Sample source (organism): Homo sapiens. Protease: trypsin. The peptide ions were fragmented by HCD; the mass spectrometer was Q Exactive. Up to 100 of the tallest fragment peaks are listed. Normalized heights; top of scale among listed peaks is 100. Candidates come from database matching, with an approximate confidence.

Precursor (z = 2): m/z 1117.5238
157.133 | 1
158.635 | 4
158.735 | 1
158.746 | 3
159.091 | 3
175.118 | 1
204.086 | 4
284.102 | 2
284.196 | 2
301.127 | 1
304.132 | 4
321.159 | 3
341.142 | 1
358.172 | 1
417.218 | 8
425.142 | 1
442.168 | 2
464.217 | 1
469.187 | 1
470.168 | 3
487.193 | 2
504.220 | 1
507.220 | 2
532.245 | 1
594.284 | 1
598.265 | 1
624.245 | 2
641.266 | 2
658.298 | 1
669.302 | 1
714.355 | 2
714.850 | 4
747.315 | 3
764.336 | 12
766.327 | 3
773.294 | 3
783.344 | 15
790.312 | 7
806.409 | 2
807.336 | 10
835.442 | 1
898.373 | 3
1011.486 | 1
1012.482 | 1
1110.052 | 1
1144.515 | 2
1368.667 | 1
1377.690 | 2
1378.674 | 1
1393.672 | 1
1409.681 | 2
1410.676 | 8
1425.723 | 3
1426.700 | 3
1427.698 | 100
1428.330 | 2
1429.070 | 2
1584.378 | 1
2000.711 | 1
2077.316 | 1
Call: GFM(ox)PSDRALVFVDNHDNQR (90%)
Mods: oxidation on M3
Share of listed intensity explained: 63%
Bond coverage: 8 of 18
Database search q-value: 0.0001
Peptide ends: one end was not made by the enzyme
Order taken from the database: G1-R7, A8-V10, F11-V12, N17-Q18
Ions assigned:
y1 175.118
y3 417.218
y4 532.245
y5 669.302
y6 783.344
y7 898.373
y9 1144.515
y12 1427.698
y12++ 714.355
b7 807.336
y6-NH3 766.327
y12-H2O 1409.681
y12-NH3 1410.676
b7-NH3 790.312
internal ALV 284.196